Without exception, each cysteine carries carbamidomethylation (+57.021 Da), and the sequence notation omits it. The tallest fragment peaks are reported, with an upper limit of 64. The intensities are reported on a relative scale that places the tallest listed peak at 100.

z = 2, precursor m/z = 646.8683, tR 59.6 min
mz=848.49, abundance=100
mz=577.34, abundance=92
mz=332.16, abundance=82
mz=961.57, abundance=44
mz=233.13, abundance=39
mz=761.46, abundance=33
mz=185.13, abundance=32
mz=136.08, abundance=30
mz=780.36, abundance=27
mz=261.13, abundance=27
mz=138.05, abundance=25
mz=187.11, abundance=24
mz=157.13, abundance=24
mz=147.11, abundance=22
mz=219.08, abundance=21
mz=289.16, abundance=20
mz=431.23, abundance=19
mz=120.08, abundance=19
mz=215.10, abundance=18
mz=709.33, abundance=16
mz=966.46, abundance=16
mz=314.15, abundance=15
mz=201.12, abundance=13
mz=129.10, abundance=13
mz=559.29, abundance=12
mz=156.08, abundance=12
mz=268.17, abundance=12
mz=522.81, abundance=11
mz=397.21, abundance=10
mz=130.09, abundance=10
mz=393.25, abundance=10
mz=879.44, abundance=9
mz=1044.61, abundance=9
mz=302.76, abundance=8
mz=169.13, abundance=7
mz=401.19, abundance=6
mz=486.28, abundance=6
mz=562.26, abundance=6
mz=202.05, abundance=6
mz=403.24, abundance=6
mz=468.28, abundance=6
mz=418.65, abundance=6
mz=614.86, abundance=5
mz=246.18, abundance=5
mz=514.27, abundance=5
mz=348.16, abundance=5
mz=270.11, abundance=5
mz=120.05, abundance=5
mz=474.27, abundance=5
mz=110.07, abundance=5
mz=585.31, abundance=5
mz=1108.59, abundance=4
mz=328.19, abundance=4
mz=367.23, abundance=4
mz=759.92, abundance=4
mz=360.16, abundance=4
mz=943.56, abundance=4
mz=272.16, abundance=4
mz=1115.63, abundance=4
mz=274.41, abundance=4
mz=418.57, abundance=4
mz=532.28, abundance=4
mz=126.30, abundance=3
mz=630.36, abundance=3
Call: LAM(+15.99)LSLAPSFVK
How sure: high, 99%
PTMs: oxidation on M3 | Precursor error: +0.8 ppm | Cleavages seen: 8 of 11 | Protein: Protein Obscurin (Obsc, A8DYP0) | Location: 2213-2224 | Species: Drosophila melanogaster | Residues the ladder does not order: L1-A2, L6-A7, P8-S9
Assigned peaks:
848.49 y8
577.34 y5
332.16 b3
961.57 y9
233.13 internal M(+15.99)L-CO
761.46 y7
185.13 b2
261.13 internal M(+15.99)L
157.13 a2
147.11 y1
219.08 internal AM(+15.99)
431.23 internal PSFV
120.08 F immonium
201.12 internal LS
129.10 y1-H2O
268.17 b3-CH4SO
130.09 y1-NH3
393.25 y3
1044.61 y10-CH4SO
468.28 b5-CH4SO
246.18 y2
514.27 b5-H2O
348.16 internal M(+15.99)LS
943.56 y9-H2O
272.16 internal SLA
532.28 b5
630.36 y6-H2O

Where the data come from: This sample is of Drosophila melanogaster origin. Conditions of this sample: material: flight muscle. Digest: trypsin. Instrument: Q Exactive HF, HCD.